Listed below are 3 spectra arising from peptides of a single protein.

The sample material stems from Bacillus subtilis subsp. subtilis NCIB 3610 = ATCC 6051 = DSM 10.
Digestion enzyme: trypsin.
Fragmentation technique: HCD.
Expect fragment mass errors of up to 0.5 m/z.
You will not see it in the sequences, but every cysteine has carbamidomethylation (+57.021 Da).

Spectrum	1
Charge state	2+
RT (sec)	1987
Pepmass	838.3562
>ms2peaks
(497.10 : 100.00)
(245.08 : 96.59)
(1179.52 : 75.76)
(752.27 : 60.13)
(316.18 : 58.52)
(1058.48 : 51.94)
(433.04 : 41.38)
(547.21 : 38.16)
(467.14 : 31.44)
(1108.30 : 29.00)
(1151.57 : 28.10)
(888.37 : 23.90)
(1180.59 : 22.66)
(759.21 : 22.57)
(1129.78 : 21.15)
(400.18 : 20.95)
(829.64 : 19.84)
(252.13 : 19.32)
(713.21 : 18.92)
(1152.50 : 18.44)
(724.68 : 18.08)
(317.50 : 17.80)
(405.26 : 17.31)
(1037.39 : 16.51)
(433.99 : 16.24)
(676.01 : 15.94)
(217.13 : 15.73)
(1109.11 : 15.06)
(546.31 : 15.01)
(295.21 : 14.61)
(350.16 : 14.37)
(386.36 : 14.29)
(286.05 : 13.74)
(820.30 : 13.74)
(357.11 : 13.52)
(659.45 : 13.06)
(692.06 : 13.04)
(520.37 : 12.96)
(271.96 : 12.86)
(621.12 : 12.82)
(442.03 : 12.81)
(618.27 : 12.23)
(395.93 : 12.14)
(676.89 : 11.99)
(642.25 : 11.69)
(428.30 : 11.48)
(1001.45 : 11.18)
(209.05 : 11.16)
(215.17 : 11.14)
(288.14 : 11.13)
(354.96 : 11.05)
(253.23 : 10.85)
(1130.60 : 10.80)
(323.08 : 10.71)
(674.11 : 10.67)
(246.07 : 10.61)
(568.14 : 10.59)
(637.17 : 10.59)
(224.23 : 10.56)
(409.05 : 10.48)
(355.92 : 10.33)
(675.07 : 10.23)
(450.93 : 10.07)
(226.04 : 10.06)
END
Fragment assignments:
400.18 → y3 +M[+15.9949]AY
497.10 → y4 +P
568.14 → y5 +A
467.14 → b5
621.12 → b7 +PG
752.27 → b8 +M
1037.39 → b11 +PMG
1108.30 → b12 +A
1179.52 → b13 +A
547.21 → b6-NH3
245.08 → a3
829.64 → precursor-H2O++
1109.11 → b12 iso1
1180.59 → b13 iso1
Match: ANSGHPGMPMGAAPM[+15.9949]AY
How sure: near certain, 99%

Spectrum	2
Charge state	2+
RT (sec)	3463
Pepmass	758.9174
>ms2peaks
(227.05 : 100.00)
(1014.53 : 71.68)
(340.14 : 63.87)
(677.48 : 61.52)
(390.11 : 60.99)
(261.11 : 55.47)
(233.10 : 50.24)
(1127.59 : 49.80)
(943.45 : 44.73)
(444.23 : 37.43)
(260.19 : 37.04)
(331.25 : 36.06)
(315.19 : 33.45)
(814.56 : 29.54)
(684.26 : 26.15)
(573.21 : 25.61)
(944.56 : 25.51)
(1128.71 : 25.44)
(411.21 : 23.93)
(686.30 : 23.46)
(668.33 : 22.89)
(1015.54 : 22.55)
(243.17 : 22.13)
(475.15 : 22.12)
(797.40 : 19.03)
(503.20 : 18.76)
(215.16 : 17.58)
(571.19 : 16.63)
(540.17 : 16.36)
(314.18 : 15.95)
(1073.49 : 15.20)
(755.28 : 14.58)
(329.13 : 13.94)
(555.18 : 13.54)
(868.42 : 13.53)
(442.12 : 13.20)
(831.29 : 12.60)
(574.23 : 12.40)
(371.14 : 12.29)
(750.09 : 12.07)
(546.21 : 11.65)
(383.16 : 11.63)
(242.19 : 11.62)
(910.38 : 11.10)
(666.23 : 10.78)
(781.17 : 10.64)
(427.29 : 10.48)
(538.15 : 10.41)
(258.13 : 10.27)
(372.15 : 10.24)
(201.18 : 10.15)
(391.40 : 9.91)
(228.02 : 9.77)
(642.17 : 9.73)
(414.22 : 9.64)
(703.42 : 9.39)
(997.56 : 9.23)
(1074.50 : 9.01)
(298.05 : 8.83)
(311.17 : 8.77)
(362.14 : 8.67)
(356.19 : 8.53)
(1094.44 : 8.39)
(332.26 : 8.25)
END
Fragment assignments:
260.19 → y2 +IK
331.25 → y3 +A
444.23 → y4 +L
573.21 → y5 +E
686.30 → y6 +L
814.56 → y7 +Q
943.45 → y8 +E
1014.53 → y9 +A
1127.59 → y10 +L
677.48 → y12++ +PE
261.11 → b2 +YP
390.11 → b3 +E
503.20 → b4 +L
574.23 → b5 +A
703.42 → b6 +E
831.29 → b7 +Q
1073.49 → b9 +LE
242.19 → y2-H2O
314.18 → y3-NH3
797.40 → y7-NH3
233.10 → a2
362.14 → a3
475.15 → a4
546.21 → a5
750.09 → precursor-H2O++
944.56 → y8 iso1
1015.54 → y9 iso1
1074.50 → b9 iso1
1128.71 → y10 iso1
Match: YPELAEQLELAIK
How sure: near certain, 99%

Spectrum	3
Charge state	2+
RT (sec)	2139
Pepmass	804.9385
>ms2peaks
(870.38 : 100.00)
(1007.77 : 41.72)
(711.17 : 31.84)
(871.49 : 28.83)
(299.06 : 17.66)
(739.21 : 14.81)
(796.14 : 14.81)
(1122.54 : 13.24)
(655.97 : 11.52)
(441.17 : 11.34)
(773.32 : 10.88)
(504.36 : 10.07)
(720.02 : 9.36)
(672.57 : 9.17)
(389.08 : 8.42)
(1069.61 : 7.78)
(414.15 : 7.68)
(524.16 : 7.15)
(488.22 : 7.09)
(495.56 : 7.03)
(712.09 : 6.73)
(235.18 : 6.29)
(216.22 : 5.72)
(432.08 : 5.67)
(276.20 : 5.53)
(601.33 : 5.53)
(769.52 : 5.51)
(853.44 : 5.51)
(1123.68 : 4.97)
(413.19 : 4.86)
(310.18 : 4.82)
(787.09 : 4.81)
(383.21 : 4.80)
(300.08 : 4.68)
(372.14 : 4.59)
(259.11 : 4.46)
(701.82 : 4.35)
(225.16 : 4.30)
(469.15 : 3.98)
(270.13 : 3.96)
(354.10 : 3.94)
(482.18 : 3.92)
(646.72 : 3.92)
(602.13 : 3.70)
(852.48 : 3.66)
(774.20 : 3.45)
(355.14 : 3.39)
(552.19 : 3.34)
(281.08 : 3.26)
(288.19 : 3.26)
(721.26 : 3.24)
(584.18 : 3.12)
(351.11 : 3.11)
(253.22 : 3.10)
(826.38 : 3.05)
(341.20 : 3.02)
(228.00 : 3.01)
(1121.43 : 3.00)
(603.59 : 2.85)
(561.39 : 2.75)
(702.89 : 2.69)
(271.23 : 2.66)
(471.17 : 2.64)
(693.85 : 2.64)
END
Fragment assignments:
276.20 → y2 +TR
389.08 → y3 +L
488.22 → y4 +V
601.33 → y5 +L
672.57 → y6 +A
773.32 → y7 +T
870.38 → y8 +P
1007.77 → y9 +H
504.36 → y9++
1122.54 → y10 +D
655.97 → y12++ +ST
720.02 → y13++ +Q
299.06 → b3 +AVQ
739.21 → b7
1121.43 → b11
259.11 → y2-NH3
372.14 → y3-NH3
471.17 → y4-NH3
852.48 → y8-H2O
853.44 → y8-NH3
281.08 → b3-H2O
469.15 → b5-H2O
711.17 → y13-H2O++ or a7
796.14 → precursor-H2O++
774.20 → y7 iso1
871.49 → y8 iso1
1123.68 → y10 iso1
Match: AVQSTDHPTALVLTR
How sure: near certain, 99%

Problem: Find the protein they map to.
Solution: Transketolase (tkt, P45694).

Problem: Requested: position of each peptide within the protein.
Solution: ANSGHPGMPMGAAPMAY (23-39), YPELAEQLELAIK (322-334), AVQSTDHPTALVLTR (506-520).

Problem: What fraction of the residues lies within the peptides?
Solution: 45 of its 667 residues (7%).